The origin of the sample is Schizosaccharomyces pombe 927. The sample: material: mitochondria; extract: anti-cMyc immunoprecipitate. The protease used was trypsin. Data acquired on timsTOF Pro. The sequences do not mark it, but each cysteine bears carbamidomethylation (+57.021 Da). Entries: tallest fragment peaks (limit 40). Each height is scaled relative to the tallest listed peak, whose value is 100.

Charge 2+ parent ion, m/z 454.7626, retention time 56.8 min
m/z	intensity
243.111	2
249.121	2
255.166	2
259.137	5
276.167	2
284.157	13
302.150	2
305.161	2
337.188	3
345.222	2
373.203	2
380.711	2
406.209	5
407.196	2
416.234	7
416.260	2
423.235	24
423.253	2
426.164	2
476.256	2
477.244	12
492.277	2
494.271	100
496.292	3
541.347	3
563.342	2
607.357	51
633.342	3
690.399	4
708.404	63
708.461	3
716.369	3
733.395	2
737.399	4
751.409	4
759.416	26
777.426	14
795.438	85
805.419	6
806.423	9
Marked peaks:
276.167	y2 +TR
423.235	y3 +F
494.271	y4 +A
607.357	y5 +L
708.404	y6 +T
795.438	y7 +S
259.137	y2-NH3
406.209	y3-NH3
476.256	y4-H2O
477.244	y4-NH3
690.399	y6-H2O
777.426	y7-H2O
284.157	b3-H2O
Ranking: {"LSTLAFTR": "very strong"}
Modifications: none | Molecular formula: C41H69N11O12 | Monoisotopic mass: 907.5127 Da | Precursor error: -2.3 ppm | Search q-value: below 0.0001 | Protein: Probable NAD-specific glutamate dehydrogenase (gdh2, Q9USN5) | Location: 460-467 | Species: Schizosaccharomyces pombe | Order taken from the database: T7-R8